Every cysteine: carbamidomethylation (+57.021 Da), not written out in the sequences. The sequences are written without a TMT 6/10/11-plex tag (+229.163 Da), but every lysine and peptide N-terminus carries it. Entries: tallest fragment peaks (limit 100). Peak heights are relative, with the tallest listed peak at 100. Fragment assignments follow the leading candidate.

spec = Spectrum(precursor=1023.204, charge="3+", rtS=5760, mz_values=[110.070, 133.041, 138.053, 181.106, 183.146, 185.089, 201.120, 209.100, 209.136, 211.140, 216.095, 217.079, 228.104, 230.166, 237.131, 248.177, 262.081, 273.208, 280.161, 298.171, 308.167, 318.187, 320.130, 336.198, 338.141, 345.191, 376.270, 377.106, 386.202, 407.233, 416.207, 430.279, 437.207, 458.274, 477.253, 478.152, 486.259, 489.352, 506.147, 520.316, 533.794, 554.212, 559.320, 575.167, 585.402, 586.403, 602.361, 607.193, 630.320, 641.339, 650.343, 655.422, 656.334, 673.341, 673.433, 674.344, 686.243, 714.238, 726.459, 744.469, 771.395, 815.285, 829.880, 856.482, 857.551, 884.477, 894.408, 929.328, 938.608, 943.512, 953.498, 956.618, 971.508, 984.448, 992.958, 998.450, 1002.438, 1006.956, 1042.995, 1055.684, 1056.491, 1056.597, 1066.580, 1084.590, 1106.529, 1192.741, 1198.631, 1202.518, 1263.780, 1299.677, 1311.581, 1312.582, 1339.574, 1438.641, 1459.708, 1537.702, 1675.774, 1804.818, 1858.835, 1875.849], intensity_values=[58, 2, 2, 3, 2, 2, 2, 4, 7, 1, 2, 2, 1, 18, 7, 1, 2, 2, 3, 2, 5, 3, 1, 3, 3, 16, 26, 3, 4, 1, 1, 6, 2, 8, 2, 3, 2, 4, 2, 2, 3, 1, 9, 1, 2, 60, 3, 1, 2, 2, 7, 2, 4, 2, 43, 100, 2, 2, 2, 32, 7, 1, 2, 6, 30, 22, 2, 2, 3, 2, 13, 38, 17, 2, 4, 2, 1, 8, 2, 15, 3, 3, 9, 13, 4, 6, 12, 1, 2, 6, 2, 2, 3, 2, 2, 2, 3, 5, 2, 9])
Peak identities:
376.270,y1
489.352,y2
586.403,y3
673.433,y4
744.469,y5
857.551,y6
956.618,y7
1055.684,y8
1192.741,y9
1263.780,y10
345.191,b1
458.274,b2
559.320,b3
674.344,b4
771.395,b5
884.477,b6
971.508,b7
1084.590,b8
1198.631,b9
1299.677,b10
1459.708,b11
1675.774,b13
1804.818,b14
1875.849,b15
1006.956,b16^2
1056.491,b17^2
655.422,y4-H2O
726.459,y5-H2O
938.608,y7-H2O
656.334,b4-H2O
953.498,b7-H2O
1066.580,b8-H2O
1858.835,b15-NH3
998.450,b16-NH3^2
430.279,a2
856.482,a6
943.512,a7
1056.597,a8
181.106,AH-CO internal
183.146,PL-CO internal
185.089,SP internal
201.120,LS internal
209.100,AH internal
209.136,HV-CO internal
211.140,PL internal
216.095,NT internal
217.079,TD internal
237.131,HV internal
262.081,TC internal
280.161,PLS-H2O internal
298.171,PLS internal
308.167,AHV internal
320.130,EAH-H2O internal
336.198,HVV internal
338.141,EAH internal
377.106,CTD internal
407.233,AHVV internal
416.207,SLNT internal
437.207,EAHV internal
478.152,TCTD internal
506.147,CTDE internal
110.070,Imm-H
133.041,Imm-C(cam)
230.166,whole tag
Top candidate: DITDPLSLNTCTDEAHVVLASPLK
Assignment confidence: 99%
PTMs: only the fixed ones; Formula: C128[13C]8H225N31[15N]2O44S; Calculated mass: 3066.6313 Da; Explained intensity: 89%; Bond coverage: 22 of 23; From protein: 7SK snRNA methylphosphate capping enzyme (Mepce, Q8K3A9); Measured neutral mass: 3066.590 Da; Order not fixed by the main ion series: T12-D13

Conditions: Species: Mus musculus. Conditions of this sample: run type: fraction series; material: striatum; mixed conditions: vehicle + L-dopa and sitagliptin + L-dopa; fraction: fraction 01. Digestion was done with trypsin. Instrument: Orbitrap Exploris 240 (fragmentation by HCD).